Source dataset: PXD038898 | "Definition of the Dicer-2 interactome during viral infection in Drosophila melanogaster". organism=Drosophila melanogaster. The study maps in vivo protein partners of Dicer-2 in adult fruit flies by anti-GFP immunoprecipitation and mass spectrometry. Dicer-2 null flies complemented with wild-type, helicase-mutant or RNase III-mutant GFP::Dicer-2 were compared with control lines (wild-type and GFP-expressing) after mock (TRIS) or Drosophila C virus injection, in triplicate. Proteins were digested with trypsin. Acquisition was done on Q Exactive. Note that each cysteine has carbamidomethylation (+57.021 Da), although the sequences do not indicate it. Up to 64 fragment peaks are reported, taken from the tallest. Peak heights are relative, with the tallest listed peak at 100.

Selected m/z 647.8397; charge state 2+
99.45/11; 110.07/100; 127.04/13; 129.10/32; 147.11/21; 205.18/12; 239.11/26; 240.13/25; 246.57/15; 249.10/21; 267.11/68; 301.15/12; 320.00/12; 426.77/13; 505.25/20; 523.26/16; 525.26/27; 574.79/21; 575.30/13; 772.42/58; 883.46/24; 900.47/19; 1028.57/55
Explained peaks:
- 147.11: y1
- 772.42: y7
- 900.47: y8
- 1028.57: y9
- 267.11: b2
- 523.26: b4
- 525.26: b9++
- 574.79: b10++
- 129.10: y1-H2O
- 883.46: y8-NH3
- 249.10: b2-H2O
- 505.25: b4-H2O
- 239.11: a2
- 301.15: int. QTA
- 110.07: Imm-H
Putative IDs:
* HEKQPEQTAVK (very high)
PTMs: none
Formula: C55H91N17O19
Mass error: -2.2 ppm
Backbone bonds with an ion: 5 of 10
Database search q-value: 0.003
Neutral mass: 1293.665 Da